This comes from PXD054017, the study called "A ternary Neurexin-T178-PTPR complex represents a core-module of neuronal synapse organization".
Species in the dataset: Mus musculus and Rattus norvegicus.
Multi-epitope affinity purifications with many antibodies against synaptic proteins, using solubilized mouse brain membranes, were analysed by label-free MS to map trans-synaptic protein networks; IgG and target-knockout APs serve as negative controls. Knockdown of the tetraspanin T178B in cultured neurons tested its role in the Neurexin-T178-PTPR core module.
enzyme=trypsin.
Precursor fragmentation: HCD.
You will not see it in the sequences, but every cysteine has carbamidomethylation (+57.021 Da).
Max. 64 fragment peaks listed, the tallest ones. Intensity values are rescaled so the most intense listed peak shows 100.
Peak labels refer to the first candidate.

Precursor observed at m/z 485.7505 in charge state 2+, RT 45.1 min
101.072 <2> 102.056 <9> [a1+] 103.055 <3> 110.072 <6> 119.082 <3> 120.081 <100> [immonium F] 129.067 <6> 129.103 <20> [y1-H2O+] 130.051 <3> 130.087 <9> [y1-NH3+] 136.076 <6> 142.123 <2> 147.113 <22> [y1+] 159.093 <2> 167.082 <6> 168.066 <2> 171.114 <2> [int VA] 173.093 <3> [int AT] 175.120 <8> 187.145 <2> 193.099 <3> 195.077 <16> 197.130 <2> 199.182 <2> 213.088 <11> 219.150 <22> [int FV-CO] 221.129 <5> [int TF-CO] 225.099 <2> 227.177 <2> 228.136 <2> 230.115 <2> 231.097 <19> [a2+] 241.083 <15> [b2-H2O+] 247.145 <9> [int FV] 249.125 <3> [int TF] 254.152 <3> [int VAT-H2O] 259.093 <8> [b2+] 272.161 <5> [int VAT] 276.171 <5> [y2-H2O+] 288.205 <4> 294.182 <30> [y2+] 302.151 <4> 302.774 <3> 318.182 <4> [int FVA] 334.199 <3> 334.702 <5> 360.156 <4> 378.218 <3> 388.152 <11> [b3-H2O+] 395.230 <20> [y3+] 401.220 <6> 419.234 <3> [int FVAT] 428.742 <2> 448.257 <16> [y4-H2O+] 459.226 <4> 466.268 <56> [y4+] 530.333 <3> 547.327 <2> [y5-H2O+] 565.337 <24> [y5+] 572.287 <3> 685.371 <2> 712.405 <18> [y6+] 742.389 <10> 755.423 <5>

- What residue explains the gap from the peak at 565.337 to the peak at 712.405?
  A gap of 147.068 fits phenylalanine (F), residue mass 147.068.

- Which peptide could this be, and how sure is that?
  EEFVATFK
Posterior probability: 99%

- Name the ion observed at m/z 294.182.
  The peak at m/z 294.182 belongs to y2+, i.e. the last 2 residues (FK), charge 1+.

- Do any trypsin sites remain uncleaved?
  None were missed.

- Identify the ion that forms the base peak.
  It is immonium F at m/z 120.081: the immonium ion of phenylalanine.